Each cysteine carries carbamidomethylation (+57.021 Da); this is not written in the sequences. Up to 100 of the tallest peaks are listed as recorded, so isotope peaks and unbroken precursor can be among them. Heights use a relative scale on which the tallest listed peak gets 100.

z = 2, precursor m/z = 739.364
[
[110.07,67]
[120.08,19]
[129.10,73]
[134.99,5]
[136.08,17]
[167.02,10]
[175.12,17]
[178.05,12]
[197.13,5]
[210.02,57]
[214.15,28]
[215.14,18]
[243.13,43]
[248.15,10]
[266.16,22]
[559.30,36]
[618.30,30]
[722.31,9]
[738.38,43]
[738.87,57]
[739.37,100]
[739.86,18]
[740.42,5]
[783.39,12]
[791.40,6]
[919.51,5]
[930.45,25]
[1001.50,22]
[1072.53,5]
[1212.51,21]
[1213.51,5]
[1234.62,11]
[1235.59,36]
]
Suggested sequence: IEYAAFSHPWTR (confidence 99%)
PTMs: none
Molecular formula: C70H96N18O18
Calculated monoisotopic mass: 1476.7150 Da
Matched intensity: 41%
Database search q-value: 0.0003
Measured neutral mass: 1476.713 Da
Residues the ladder does not order: I1-E2, S7-H8, P9-T11
Fragment ions:
175.12: y1 +R
559.30: y4 +PWT
783.39: y6 +SH
930.45: y7 +F
1001.50: y8 +A
1072.53: y9 +A
1235.59: y10 +Y
618.30: y10²⁺
243.13: b2 +IE
215.14: a2
110.07: immonium H
120.08: immonium F
136.08: immonium Y

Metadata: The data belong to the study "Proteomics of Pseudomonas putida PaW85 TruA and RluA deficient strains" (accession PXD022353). Biological source: Pseudomonas putida KT2440. Sample conditions: strain: PaW85 (KT2440 isogenic); material: whole cells; genotype: wild type; medium: M9 glucose + casamino acids; time: mid-log phase. The enzyme used for digestion was trypsin. Data acquired on LTQ Orbitrap XL.